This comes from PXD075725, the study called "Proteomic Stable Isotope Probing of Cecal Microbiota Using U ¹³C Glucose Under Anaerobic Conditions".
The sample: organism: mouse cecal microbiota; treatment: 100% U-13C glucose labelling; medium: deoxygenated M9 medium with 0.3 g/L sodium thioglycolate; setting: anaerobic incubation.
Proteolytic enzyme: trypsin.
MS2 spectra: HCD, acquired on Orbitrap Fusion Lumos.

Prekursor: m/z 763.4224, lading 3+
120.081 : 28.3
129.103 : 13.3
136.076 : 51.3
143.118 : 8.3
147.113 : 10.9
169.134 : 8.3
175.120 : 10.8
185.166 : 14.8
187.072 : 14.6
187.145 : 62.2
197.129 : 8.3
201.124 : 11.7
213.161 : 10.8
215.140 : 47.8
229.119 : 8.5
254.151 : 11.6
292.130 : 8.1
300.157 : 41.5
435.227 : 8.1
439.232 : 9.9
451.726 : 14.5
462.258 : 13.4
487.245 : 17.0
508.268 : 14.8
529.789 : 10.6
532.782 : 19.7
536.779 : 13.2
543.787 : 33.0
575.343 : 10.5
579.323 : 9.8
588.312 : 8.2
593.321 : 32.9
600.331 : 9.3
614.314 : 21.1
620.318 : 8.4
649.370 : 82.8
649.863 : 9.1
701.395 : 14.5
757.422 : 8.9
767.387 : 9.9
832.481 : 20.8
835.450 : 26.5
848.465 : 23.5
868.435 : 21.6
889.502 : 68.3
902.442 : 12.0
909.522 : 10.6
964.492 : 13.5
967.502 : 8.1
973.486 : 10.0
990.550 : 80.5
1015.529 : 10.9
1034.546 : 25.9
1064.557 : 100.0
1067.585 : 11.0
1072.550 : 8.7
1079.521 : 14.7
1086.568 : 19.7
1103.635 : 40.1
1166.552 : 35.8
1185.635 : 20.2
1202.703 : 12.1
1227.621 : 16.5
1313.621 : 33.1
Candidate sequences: {"RKEMLEDIAVLTGGTVISEVK": "firm"}
PTMs: none
Molecular formula: C99H174N26O33S
Explained intensity: 34%
Order not fixed by the main ion series: R1-D7, G14-V16, S18-V20
Ion assignments: 147.11 y1 +K | 462.26 y4 +SEV | 575.34 y5 +I | 832.48 y8 +GTV | 889.50 y9 +G | 990.55 y10 +T | 1103.64 y11 +L | 1202.70 y12 +V | 902.44 b7 | 451.73 b7^2 | 1015.53 b8 +I | 508.27 b8^2 | 1086.57 b9 +A | 543.79 b9^2 | 1185.64 b10 +V | 593.32 b10^2 | 649.86 b11^2 +L | 129.10 y1-18 | 848.47 b16-18^2 | 757.42 precursor-18^3
Probable co-eluting peptide: EGIYPVTFWTTGR, charge 2, m/z 763.89; its peaks: 175.12 y1 | 187.07 b2 | 300.16 b3 | 620.32 y5 | 767.39 y6 | 868.44 y7 | 967.50 y8 | 1064.56 y9 | 1227.62 y10